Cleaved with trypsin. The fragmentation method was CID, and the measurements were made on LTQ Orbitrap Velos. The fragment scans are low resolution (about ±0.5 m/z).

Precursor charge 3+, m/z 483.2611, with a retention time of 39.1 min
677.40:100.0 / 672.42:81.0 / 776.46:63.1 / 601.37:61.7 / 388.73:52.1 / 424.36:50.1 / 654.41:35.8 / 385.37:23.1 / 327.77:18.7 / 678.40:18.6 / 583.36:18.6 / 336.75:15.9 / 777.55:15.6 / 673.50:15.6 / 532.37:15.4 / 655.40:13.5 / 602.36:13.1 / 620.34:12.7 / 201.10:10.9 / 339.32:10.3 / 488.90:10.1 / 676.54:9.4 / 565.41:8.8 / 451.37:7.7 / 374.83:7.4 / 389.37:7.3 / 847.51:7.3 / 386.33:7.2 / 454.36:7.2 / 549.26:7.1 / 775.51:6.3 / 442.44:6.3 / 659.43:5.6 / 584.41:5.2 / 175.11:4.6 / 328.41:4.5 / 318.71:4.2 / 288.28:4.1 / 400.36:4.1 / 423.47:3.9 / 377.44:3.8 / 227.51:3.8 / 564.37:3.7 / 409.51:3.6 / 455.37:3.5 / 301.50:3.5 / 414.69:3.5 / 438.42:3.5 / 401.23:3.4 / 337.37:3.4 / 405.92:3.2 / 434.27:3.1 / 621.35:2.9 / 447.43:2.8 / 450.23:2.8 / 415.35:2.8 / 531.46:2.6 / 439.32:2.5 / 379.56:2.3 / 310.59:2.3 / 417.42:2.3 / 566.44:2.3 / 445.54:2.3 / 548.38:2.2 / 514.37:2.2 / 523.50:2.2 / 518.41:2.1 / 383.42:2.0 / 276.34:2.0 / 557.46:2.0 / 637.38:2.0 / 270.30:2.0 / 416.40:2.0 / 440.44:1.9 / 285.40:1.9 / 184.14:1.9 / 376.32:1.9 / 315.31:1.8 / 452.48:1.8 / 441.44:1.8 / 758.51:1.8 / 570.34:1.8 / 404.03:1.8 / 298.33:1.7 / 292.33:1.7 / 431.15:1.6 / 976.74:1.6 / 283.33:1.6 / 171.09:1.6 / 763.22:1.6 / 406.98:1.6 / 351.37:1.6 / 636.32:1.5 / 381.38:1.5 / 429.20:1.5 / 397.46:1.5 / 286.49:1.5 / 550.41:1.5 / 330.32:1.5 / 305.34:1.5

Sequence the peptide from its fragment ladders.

For the precursor at m/z 483.2611 in charge state 3+, the neutral mass is 1446.761 Da.

Here is the y series, read from the C-terminus and starting from water plus a proton (19.018):
y1 175.11: +156.09 = R
y2 288.28: +113.17 = L/I
y3 385.37: +97.09 = P
y5 601.37: +216.00 = a gap consistent with D + T, or E + S
y6 672.42: +71.05 = A
Last y -> MH+ (whole peptide): 775.35 = residues left unassigned

Take a proton (1.007) as the start and read the b series from the N-terminus:
b1 434.27: +433.26 = E with the terminal +304.21
b2 549.26: +114.99 = D
b3 620.34: +71.08 = A
b4 677.40: +57.06 = G
b5 776.46: +99.06 = V
b6 847.51: +71.05 = A

That gives (itraq8)-EDAGVA(216.00 Da)PLR; these steps do not settle the rest. Any L could be I.

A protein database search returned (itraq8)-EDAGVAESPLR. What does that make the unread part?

Gap 216.00 -> ES (216.075)
Whole peptide: calculated 1446.762 Da, measured 1446.761.

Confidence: near certain
What each peak is: 677.40 [b4], 672.42 [y6], 776.46 [b5], 601.37 [y5], 388.73 [b5^2+], 424.36 [b6^2+], 385.37 [y3], 327.77 [y6-18^2+], 678.40 [b4 isotope], 583.36 [y5-18], 336.75 [y6^2+], 777.55 [b5 isotope], 673.50 [y6 isotope], 532.37 [b8^2+], 620.34 [b3], 339.32 [b4^2+], 488.90 [b7^2+], 847.51 [b6], 454.36 [y4-18], 549.26 [b2], 659.43 [b4-18], 584.41 [y5-18 isotope], 175.11 [y1], 288.28 [y2], 434.27 [b1], 621.35 [b3 isotope], 550.41 [b2 isotope]